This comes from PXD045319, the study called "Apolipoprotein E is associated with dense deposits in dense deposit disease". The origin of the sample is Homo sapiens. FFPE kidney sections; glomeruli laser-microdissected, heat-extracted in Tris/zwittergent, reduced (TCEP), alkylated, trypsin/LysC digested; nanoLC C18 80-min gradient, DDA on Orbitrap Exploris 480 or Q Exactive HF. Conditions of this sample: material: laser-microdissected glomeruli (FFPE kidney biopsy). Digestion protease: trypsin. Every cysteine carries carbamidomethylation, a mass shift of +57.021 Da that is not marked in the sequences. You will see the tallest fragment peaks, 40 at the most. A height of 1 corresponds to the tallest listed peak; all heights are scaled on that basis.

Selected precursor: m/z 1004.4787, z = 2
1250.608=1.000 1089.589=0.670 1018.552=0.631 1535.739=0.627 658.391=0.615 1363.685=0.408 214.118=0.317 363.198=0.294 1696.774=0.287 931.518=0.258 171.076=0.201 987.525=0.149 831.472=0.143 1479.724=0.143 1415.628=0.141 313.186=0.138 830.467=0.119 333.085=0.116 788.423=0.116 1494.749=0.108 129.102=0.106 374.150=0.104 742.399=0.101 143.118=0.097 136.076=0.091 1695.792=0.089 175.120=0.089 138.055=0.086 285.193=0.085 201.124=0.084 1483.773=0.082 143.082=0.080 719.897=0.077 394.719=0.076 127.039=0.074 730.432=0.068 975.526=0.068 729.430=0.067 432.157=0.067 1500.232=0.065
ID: none found